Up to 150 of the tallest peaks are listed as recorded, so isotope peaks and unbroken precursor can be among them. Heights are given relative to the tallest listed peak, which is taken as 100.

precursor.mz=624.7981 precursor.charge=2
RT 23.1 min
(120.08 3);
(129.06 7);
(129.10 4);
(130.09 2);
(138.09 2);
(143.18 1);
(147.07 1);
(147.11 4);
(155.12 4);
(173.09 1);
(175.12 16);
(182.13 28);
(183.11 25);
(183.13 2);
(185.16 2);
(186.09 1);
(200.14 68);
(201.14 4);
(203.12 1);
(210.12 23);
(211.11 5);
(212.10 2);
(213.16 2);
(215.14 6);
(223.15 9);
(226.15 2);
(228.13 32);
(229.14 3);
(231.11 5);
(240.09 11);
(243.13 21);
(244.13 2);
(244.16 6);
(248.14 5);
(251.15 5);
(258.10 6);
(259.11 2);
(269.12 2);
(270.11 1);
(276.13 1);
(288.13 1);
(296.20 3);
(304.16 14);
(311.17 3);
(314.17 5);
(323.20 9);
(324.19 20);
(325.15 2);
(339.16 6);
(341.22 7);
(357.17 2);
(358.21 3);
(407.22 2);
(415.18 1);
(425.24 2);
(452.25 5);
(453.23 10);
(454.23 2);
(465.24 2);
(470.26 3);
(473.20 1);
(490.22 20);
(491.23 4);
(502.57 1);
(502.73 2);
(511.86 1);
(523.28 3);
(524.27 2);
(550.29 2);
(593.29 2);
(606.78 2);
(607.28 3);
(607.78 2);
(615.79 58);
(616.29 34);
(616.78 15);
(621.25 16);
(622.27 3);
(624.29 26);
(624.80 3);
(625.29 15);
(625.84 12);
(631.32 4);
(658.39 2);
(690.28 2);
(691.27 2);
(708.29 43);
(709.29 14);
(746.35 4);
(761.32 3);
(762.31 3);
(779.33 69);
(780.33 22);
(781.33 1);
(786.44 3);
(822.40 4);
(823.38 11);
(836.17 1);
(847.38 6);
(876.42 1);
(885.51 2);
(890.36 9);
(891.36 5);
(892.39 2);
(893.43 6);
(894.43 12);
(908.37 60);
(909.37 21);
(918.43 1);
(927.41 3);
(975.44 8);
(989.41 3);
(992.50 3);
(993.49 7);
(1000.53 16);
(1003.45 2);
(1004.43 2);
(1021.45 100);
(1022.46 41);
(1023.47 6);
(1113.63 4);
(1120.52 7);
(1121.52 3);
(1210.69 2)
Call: QVLEASMGEER, probability 0.99
Modifications: none; Formula: C50H85N15O20S; Error: +0.0 ppm; Backbone bonds with an ion: 9 of 10; Residues whose order the peaks leave open: G8-E9
Fragment ions:
ion	m/z
y1	175.12
internal VL-CO	185.16
a2	200.14
a2 13C	201.14
b2-H2O	210.12
b2-NH3	211.11
internal VL	213.16
internal LE-CO	215.14
b2	228.13
b2 13C	229.14
internal LE	243.13
internal LE 13C	244.13
y2	304.16
internal LEA	314.17
b3-H2O	323.20
b3-NH3	324.19
b3	341.22
b4-H2O	452.25
b4-NH3	453.23
b4-NH3 13C	454.23
y4-NH3	473.20
y4	490.22
y4 13C	491.23
b5-H2O	523.28
b5-NH3	524.27
precursor-H2O 2+	615.79
precursor-H2O 2+ 13C	616.29
y5	621.25
y6-H2O	690.28
y6	708.29
y6 13C	709.29
y7-H2O	761.32
y7-NH3	762.31
y7	779.33
y7 13C	780.33
y8-H2O	890.36
y8-H2O 13C	891.36
y8	908.37
y8 13C	909.37
b9-H2O	927.41
y9-H2O	1003.45
y9-NH3	1004.43
y9	1021.45
y9 13C	1022.46
y9 13C2	1023.47
y10	1120.52
y10 13C	1121.52
Further peaks fit a co-eluting peptide: EQVANSAFVER, 2+, precursor 625.31. Ions: b3 357.17, y7 822.40, b8 847.38, y9 992.50

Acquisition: The sample was digested using trypsin. Fragment spectra were generated by HCD and measured on Orbitrap Exploris 480.